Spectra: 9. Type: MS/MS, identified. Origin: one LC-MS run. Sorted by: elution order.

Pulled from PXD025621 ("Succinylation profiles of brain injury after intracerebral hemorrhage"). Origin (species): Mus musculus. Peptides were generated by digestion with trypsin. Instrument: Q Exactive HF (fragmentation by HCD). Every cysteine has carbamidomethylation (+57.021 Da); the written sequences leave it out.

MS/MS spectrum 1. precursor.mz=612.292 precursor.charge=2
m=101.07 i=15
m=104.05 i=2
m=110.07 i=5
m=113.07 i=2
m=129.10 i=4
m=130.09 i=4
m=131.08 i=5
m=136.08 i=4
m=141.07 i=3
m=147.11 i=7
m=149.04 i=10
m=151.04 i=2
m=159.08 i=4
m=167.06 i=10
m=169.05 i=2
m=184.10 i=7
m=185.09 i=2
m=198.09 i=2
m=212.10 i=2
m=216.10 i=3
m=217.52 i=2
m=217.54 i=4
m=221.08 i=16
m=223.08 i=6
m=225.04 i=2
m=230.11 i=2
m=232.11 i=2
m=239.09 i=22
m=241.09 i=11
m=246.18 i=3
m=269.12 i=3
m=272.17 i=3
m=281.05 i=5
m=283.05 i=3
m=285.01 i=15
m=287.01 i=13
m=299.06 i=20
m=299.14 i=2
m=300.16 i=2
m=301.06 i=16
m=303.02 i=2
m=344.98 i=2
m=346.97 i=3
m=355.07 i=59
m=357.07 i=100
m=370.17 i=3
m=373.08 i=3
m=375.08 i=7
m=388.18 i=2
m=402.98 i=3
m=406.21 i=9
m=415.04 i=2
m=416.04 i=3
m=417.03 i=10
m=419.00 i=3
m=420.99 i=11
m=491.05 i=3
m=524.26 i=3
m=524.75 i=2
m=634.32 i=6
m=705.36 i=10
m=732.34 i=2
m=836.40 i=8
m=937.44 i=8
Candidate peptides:
1) ASQTMAK[Succinyl]CVK (prob. 99%)
Molecular formula: C49H86N14O18S2; Backbone bonds with an ion: 8 of 9
Interpreted peaks: 101.07: imm(Q); 104.05: imm(M); 129.10: y1-H2O; 130.09: y1-NH3; 131.08: a2; 141.07: b2-H2O; 147.11: y1; 159.08: b2; 246.18: y2; 269.12: b3-H2O; 370.17: b4-H2O; 388.18: b4; 406.21: y3; 524.26: y8-H2O++; 634.32: y4; 705.36: y5; 836.40: y6; 937.44: y7

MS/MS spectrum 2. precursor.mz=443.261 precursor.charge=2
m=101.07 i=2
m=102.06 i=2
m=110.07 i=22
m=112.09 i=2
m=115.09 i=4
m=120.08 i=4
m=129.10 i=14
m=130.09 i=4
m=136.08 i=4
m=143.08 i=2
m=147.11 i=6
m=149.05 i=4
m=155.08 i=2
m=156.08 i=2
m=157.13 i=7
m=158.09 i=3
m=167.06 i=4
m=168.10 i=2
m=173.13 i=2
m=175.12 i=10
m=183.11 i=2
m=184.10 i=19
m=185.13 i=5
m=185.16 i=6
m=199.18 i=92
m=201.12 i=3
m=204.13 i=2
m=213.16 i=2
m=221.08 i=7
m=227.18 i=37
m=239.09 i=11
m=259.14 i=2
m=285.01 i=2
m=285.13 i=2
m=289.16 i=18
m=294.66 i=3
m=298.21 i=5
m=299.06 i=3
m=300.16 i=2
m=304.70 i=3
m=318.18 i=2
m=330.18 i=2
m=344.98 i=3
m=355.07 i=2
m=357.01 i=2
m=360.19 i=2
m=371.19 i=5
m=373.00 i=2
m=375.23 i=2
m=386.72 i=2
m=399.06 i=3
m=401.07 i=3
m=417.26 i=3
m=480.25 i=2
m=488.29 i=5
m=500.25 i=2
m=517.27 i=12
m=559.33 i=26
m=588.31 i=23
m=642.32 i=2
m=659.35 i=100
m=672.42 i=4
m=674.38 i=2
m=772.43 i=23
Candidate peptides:
1) ILAAK[Succinyl]GGR (prob. 99%)
Molecular formula: C38H68N12O12; Backbone bonds with an ion: 6 of 7
Interpreted peaks: 112.09: imm(R-NH3); 115.09: AA-CO internal; 143.08: AA internal; 157.13: LA-CO internal; 158.09: y1-NH3; 175.12: y1; 185.13: LA internal; 199.18: a2; 227.18: b2; 259.14: y4++; 289.16: y3; 294.66: y5++; 298.21: b3; 300.16: AK[Succinyl] internal; 330.18: y6++; 371.19: AAK[Succinyl] internal; 386.72: y7++; 500.25: y4-NH3; 517.27: y4; 588.31: y5; 642.32: y6-NH3; 659.35: y6; 772.43: y7

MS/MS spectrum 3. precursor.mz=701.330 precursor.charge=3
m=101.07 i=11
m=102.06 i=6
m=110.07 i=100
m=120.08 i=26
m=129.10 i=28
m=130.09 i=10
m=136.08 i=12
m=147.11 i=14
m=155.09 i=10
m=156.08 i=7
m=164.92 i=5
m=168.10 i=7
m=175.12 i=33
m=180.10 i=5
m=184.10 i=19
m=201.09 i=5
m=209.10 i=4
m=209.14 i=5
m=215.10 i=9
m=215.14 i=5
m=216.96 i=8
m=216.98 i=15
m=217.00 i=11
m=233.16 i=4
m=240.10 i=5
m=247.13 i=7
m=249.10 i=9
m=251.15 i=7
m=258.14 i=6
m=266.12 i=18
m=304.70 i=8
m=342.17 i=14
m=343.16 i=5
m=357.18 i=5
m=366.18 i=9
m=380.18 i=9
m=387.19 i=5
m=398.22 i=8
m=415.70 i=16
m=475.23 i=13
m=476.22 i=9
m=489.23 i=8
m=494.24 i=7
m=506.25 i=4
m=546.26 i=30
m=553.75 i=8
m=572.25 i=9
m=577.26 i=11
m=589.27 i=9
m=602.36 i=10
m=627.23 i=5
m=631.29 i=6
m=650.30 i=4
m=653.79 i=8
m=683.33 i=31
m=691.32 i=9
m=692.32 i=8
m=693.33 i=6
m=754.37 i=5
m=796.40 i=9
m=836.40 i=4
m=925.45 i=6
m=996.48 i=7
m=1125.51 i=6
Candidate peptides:
1) HQK[Succinyl]HQAFEAELHANADR (prob. 99%)
Molecular formula: C89H132N30O30; Backbone bonds with an ion: 13 of 16
Interpreted peaks: 101.07: imm(Q); 102.06: imm(E); 110.07: imm(H); 120.08: imm(F); 175.12: y1; 201.09: EA internal; 209.10: HA internal; 249.10: b2-NH3; 251.15: LH internal; 266.12: b2; 342.17: y6++; 357.18: QK[Succinyl] internal; 366.18: K[Succinyl]H internal; 380.18: b5++; 415.70: b6++; 475.23: y4; 476.22: b3-H2O; 489.23: b7++; 494.24: b3; 546.26: y5; 553.75: b8++; 589.27: b9++; 631.29: b4; 653.79: b10++; 683.33: y6; 796.40: y7; 925.45: y8; 996.48: y9

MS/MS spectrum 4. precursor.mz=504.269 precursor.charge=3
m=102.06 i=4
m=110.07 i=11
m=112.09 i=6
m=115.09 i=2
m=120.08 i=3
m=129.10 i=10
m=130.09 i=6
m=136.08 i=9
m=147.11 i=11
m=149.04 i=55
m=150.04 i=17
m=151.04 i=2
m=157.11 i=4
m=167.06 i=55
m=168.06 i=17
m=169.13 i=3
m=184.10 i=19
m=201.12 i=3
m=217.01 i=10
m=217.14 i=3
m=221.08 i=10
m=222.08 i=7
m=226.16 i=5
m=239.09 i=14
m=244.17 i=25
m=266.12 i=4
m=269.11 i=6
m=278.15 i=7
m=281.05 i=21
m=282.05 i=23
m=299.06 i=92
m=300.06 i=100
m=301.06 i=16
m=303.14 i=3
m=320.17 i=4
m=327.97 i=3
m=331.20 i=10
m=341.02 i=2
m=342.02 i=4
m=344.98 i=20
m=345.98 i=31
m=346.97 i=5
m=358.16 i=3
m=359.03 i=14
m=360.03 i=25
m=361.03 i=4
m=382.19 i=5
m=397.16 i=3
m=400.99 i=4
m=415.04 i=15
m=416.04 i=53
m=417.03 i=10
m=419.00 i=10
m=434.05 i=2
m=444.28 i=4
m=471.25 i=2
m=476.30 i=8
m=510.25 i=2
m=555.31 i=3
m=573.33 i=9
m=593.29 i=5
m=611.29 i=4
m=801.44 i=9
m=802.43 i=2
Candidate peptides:
1) IMHQTVK[Succinyl]ELSPK (prob. 90%)
Molecular formula: C66H111N17O21S; Backbone bonds with an ion: 9 of 11
Interpreted peaks: 102.06: imm(E); 110.07: imm(H); 129.10: y1-H2O; 130.09: y1-NH3; 147.11: y1; 217.14: a2; 226.16: y2-H2O; 244.17: y2; 331.20: y3; 382.19: b3; 444.28: y4; 510.25: b4; 555.31: y5-H2O; 573.33: y5; 593.29: b5-H2O; 611.29: b5; 801.44: y6

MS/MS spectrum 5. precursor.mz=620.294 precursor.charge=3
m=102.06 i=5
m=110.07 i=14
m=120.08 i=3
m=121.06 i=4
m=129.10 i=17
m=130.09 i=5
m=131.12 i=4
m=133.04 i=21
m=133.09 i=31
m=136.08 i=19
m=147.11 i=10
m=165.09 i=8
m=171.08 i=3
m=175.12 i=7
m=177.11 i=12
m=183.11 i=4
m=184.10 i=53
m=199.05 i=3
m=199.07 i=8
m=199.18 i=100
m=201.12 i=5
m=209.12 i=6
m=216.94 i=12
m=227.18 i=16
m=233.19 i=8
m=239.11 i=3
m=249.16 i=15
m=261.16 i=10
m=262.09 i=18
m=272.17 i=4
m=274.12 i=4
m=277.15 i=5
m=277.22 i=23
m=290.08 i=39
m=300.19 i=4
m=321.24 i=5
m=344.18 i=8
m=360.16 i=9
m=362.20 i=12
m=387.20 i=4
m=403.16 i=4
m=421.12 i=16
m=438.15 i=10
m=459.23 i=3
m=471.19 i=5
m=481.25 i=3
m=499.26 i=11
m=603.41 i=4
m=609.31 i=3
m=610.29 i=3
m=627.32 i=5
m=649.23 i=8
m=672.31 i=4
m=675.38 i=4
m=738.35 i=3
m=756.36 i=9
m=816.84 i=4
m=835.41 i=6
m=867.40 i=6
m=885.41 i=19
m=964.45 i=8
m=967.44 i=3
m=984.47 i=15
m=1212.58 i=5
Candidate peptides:
1) LICEMK[Succinyl]VEEQHTNK (prob. 99%)
Molecular formula: C77H127N21O28S2; Backbone bonds with an ion: 12 of 13
Interpreted peaks: 102.06: imm(E); 110.07: imm(H); 129.10: y1-H2O; 130.09: y1-NH3; 133.04: imm(C(cam)); 147.11: y1; 199.18: a2; 227.18: b2; 261.16: y2; 362.20: y3; 387.20: b3; 403.16: ICE internal; 421.12: CEM internal; 459.23: MK[Succinyl]V internal; 481.25: y4-H2O; 499.26: y4; 609.31: y5-H2O; 610.29: y5-NH3; 627.32: y5; 649.23: CEMK[Succinyl] internal; 672.31: y10++; 738.35: y6-H2O; 756.36: y6; 816.84: y12++; 867.40: y7-H2O; 885.41: y7; 967.44: y8-NH3; 984.47: y8; 1212.58: y9

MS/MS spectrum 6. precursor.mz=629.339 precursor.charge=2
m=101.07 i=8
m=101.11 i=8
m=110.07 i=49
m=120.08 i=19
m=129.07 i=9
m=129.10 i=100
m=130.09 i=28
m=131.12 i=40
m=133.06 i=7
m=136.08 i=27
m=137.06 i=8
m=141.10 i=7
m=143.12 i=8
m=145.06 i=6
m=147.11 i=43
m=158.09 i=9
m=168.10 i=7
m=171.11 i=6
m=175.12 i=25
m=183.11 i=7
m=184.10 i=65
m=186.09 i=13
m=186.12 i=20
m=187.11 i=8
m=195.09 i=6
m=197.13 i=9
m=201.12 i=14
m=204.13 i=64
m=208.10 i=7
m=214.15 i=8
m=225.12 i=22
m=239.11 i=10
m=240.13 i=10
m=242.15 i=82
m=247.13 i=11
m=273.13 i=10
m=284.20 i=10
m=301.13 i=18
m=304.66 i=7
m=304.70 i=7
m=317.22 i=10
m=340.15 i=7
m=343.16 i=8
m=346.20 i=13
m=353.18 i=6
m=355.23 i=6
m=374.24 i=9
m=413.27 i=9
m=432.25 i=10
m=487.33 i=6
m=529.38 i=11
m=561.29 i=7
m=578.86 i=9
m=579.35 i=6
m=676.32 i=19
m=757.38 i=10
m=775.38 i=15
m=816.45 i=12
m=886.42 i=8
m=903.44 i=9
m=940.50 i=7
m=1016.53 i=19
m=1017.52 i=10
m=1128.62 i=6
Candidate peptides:
1) LQIQVDEK[Succinyl]GK (prob. 99%)
Molecular formula: C54H92N14O20; Backbone bonds with an ion: 8 of 9
Interpreted peaks: 101.07: imm(Q); 101.11: imm(K); 129.10: y1-H2O; 130.09: y1-NH3; 147.11: y1; 186.12: y2-H2O; 187.11: y2-NH3; 204.13: y2; 214.15: a2; 225.12: b2-NH3; 242.15: b2; 343.16: QVD internal; 355.23: b3; 432.25: y3; 561.29: y4; 676.32: y5; 757.38: y6-H2O; 775.38: y6; 886.42: y7-NH3; 903.44: y7; 1016.53: y8

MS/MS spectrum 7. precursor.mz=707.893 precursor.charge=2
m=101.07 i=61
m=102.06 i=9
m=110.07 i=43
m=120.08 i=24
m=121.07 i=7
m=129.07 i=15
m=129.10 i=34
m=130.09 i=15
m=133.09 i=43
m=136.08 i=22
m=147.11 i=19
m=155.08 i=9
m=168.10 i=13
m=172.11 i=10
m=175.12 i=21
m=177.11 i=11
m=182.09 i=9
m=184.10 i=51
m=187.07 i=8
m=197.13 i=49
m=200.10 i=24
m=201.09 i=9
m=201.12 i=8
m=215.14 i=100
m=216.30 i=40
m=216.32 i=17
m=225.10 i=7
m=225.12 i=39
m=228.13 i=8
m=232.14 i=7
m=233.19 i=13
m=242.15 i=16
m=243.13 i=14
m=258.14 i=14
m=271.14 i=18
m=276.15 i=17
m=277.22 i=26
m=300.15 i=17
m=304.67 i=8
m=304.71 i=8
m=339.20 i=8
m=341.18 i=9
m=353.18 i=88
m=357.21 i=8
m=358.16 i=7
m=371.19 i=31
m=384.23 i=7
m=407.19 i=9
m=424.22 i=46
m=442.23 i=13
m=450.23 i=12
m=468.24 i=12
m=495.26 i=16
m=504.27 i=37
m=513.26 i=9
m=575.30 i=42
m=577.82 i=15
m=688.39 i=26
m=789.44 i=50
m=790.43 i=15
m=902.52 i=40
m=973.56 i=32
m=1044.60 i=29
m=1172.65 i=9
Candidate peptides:
1) EIQAALTLAK[Succinyl]EK (prob. 99%)
Molecular formula: C62H107N15O22; Backbone bonds with an ion: 10 of 11
Interpreted peaks: 101.07: imm(Q); 102.06: a1; 129.10: y1-H2O; 130.09: y1-NH3; 147.11: y1; 172.11: QA-CO internal; 200.10: QA internal; 215.14: a2; 225.12: b2-H2O; 242.15: IQ internal; 243.13: b2; 258.14: y2-H2O; 271.14: QAA internal; 276.15: y2; 300.15: AK[Succinyl] internal; 353.18: b3-H2O; 357.21: AALT internal; 358.16: K[Succinyl]E internal; 371.19: b3; 384.23: IQAA internal; 424.22: b4-H2O; 442.23: b4; 495.26: b5-H2O; 504.27: y3; 513.26: b5; 575.30: y4; 577.82: y10-H2O++; 688.39: y5; 789.44: y6; 902.52: y7; 973.56: y8; 1044.60: y9; 1172.65: y10

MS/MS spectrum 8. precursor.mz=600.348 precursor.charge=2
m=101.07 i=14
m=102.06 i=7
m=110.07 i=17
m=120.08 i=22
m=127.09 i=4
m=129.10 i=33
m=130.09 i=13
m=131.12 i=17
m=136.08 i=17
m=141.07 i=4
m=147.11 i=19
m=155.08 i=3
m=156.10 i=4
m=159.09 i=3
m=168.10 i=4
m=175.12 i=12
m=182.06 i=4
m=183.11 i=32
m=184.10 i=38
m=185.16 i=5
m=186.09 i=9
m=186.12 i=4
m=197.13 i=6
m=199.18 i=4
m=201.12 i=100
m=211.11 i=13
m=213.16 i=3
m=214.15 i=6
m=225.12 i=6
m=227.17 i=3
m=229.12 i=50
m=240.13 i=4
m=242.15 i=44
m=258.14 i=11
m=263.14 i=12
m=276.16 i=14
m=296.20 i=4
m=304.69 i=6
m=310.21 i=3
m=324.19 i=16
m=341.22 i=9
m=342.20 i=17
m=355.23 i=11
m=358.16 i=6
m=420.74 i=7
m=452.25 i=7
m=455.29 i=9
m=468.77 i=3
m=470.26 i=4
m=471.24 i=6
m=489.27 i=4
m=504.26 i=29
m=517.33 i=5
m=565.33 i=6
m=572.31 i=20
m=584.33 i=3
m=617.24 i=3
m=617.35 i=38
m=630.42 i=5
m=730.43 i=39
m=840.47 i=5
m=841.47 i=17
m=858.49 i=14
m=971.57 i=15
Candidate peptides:
1) EVLQILK[Succinyl]EK (prob. 99%)
Molecular formula: C54H94N12O18; Backbone bonds with an ion: 7 of 8
Interpreted peaks: 101.07: imm(Q); 102.06: a1; 129.10: y1-H2O; 130.09: y1-NH3; 147.11: y1; 185.16: VL-CO internal; 199.18: IL-CO internal; 201.12: a2; 211.11: b2-H2O; 213.16: VL internal; 214.15: LQ-CO internal; 227.17: IL internal; 229.12: b2; 242.15: LQ internal; 258.14: y2-H2O; 276.16: y2; 324.19: b3-H2O; 341.22: VLQ internal; 342.20: b3; 355.23: LQI internal; 358.16: K[Succinyl]E internal; 420.74: y6-H2O++; 452.25: b4-H2O; 455.29: ILK[Succinyl] internal; 470.26: b4; 471.24: LK[Succinyl]E internal; 504.26: y3; 565.33: b5-H2O; 584.33: ILK[Succinyl]E internal; 617.35: y4; 730.43: y5; 840.47: y6-H2O; 841.47: y6-NH3; 858.49: y6; 971.57: y7

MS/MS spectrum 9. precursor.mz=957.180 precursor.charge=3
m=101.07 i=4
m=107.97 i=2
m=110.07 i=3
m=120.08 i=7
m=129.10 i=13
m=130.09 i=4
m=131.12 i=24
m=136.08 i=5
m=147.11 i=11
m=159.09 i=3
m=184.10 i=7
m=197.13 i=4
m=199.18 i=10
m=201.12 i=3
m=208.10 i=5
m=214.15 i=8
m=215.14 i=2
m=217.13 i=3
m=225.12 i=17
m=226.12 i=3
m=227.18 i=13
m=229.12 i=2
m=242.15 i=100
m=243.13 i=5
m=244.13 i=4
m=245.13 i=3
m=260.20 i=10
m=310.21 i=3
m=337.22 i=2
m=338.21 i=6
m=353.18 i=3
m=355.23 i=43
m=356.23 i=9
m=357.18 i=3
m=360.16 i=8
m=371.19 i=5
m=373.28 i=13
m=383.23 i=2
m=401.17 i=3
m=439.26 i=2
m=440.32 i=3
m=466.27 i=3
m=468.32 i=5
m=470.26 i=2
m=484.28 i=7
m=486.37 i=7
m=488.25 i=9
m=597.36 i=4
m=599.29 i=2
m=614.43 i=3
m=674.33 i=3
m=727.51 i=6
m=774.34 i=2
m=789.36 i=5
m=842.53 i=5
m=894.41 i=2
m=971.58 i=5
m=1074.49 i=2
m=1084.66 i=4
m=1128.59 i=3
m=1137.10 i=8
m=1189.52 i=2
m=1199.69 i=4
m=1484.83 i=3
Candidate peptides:
1) LQLLEPFDKWDGK[Succinyl]DLEDLQILIK (prob. 90%)
2) LQLLEPFDK[Succinyl]WDGKDLEDLQILIK (prob. 10%)
Molecular formula: C133H209N29O41; Backbone bonds with an ion: 15 of 22
Interpreted peaks for the leading candidate: 101.07: imm(Q); 120.08: imm(F); 129.10: y1-H2O; 130.09: y1-NH3; 147.11: y1; 159.09: imm(W); 199.18: LL-CO internal; 201.12: DL-CO internal; 214.15: a2; 215.14: LE-CO internal; 217.13: PF-CO internal; 225.12: b2-NH3; 227.18: LL internal; 229.12: DL internal; 242.15: b2; 243.13: LE internal; 244.13: DK internal; 245.13: PF internal; 260.20: y2; 337.22: b3-H2O; 338.21: b3-NH3; 355.23: b3; 357.18: DLQ internal; 360.16: PFD internal; 373.28: y3; 401.17: DGK[Succinyl] internal; 440.32: a4; 468.32: b4; 484.28: QLLE internal; 486.37: y4; 488.25: PFDK internal; 597.36: b5; 614.43: y5; 674.33: PFDKW internal; 727.51: y6; 789.36: PFDKWD internal; 842.53: y7; 971.58: y8; 1084.66: y9; 1137.10: y18++; 1199.69: y10; 1484.83: y12